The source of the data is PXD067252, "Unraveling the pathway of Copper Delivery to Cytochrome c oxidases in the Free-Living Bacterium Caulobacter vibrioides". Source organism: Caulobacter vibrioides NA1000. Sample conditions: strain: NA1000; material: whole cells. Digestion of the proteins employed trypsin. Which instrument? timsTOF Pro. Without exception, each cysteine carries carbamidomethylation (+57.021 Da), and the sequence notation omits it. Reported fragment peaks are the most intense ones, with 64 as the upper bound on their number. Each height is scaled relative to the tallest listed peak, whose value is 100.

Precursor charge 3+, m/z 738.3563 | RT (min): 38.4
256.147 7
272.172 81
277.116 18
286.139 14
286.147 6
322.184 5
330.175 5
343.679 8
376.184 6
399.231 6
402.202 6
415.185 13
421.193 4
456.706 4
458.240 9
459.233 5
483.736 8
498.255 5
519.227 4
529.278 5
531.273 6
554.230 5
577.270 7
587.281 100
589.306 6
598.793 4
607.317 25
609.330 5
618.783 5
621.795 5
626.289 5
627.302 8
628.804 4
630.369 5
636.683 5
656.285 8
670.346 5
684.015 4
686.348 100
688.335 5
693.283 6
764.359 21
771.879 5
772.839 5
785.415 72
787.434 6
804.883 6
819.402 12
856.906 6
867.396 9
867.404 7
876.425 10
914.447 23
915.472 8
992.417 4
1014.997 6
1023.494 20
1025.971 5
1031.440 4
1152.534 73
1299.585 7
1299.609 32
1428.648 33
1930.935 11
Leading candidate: GEVIAHPDGFEFEVVEADPR
Match confidence: near certain
Mods: none
Monoisotopic mass: 2212.0437 Da
Precursor error: +1.5 ppm
Share of listed intensity explained: 72%
Cleavages seen: 13 of 19
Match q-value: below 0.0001
Protein: Magnesium and cobalt efflux protein CorC (corC, A0A0H3C4D4)
Protein's organism: Caulobacter vibrioides
Precursor neutral mass: 2212.047 Da
Fragment assignments:
  272.172 y2
  458.240 y4
  587.281 y5
  686.348 y6
  343.679 y6++
  785.415 y7
  914.447 y8
  531.273 y9++
  286.139 b3
  399.231 b4
  607.317 b6
  819.402 b8
  876.425 b9
  1023.494 b10
  1152.534 b11
  1299.609 b12
  1428.648 b13
  764.359 b14++
  589.306 b6-H2O
  804.883 b15-H2O++
  415.185 internal-VEAD